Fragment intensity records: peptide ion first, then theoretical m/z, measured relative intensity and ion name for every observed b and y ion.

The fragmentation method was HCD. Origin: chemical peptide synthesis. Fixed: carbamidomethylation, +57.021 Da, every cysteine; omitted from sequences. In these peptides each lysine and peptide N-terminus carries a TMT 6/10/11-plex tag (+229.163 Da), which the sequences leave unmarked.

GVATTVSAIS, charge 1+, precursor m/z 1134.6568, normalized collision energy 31
287.192 140 b1
386.260 440 b2
457.297 480 b3
558.345 549 b4
659.393 999 b5
758.461 859 b6
845.493 889 b7
916.530 909 b8
1029.614 649 b9

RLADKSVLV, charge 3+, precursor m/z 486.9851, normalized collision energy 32
231.170 333 y2
343.213 999 b4²⁺
614.893 666 b7²⁺
671.435 333 b8²⁺

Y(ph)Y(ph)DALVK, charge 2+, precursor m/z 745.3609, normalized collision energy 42
376.276 999 y1
473.200 240 b1
475.344 360 y2
588.428 150 y3
659.465 330 y4
716.230 40 b2
774.492 60 y5
831.256 410 b3
902.294 250 b4
1015.378 190 b5
1017.522 40 y6
1114.446 60 b6

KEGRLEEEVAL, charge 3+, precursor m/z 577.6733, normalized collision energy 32
132.102 260 y1
203.139 230 y2
294.218 20 b1²⁺
358.739 30 b2²⁺
465.300 20 b4²⁺
586.364 40 b6²⁺
650.885 90 b7²⁺
715.406 999 b8²⁺
764.940 539 b9²⁺
800.459 350 b10²⁺
1015.542 10 y9

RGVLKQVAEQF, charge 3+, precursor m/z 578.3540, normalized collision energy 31
166.086 244 y1
193.639 32 b1²⁺
222.150 11 b2²⁺
294.145 74 y2
506.855 53 b5²⁺
570.885 234 b6²⁺
620.419 308 b7²⁺
655.445 43 b4
655.937 383 b8²⁺
720.459 999 b9²⁺
784.488 351 b10²⁺

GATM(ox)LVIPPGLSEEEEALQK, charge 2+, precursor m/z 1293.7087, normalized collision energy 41
287.192 195 b1
358.229 463 b2
376.276 682 y1
459.276 779 b3
504.334 536 y2
606.312 804 b4
617.418 439 y3
688.456 512 y4
719.396 999 b5
817.498 195 y5
818.464 975 b6
828.438 146 y13²⁺
931.548 219 b7
946.541 97 y6
1075.583 122 y7
1291.658 73 y9
1461.763 97 y11
1558.816 97 y12
1655.869 146 y13

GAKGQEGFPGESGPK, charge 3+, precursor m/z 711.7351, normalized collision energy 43
120.081 270 immonium F
237.168 130 y2²⁺
265.679 30 y3²⁺
287.192 280 b1
358.229 260 b2
376.276 669 y1
386.758 110 b4²⁺
450.787 380 b5²⁺
473.328 999 y2
515.308 709 b6²⁺
530.350 819 y3
543.819 989 b7²⁺
617.382 949 y4
665.880 30 b9²⁺
694.390 50 b10²⁺
715.487 130 b3
746.425 190 y5
772.508 90 b4
803.446 380 y6
900.499 589 y7
1029.609 100 b6
1086.631 140 b7
1104.589 30 y9
1233.699 70 b8

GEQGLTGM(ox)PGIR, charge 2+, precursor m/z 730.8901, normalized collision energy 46
175.119 999 y1
287.192 340 b1
288.203 90 y2
345.224 50 y3
416.234 579 b2
442.277 719 y4
544.293 420 b3
601.314 999 b4
714.398 390 b5
815.446 230 b6
872.468 460 b7
1019.503 10 b8

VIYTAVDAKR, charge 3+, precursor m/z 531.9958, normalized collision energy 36
175.119 170 y1
302.211 999 y3²⁺
329.239 210 b1
359.724 60 y4²⁺
409.258 40 y5²⁺
442.323 150 b2
444.777 30 y6²⁺
495.301 40 y7²⁺
576.832 140 y8²⁺
603.414 70 y3
605.386 150 b3
633.374 290 y9²⁺
706.434 110 b4
710.434 120 b9²⁺
777.471 160 b5
817.509 40 y5
876.539 30 b6
888.546 50 y6
989.594 30 y7
991.566 230 b7
1152.657 30 y8

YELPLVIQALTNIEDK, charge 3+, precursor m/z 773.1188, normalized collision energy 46
376.276 420 y1
393.234 140 b1
491.303 180 y2
522.276 649 b2
620.345 260 y3
635.360 999 b3
732.413 250 b4
733.429 150 y4
845.497 979 b5
847.472 100 y5
944.565 460 b6
948.520 70 y6
1057.650 70 b7
1061.604 20 y7
1132.641 10 y8
1185.708 10 b8

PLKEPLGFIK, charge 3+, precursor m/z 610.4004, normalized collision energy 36
376.276 529 y1
399.286 250 b3²⁺
440.307 120 b2
452.297 30 y6²⁺
463.807 999 b4²⁺
489.360 260 y2
512.334 160 b5²⁺
568.876 420 b6²⁺
597.387 280 b7²⁺
636.428 150 y3
670.921 270 b8²⁺
693.450 539 y4
695.447 200 y8²⁺
727.463 130 b9²⁺
751.989 60 y9²⁺
797.565 30 b3
806.534 110 y5
903.586 559 y6
926.608 100 b4
1032.629 70 y7
1340.834 20 b8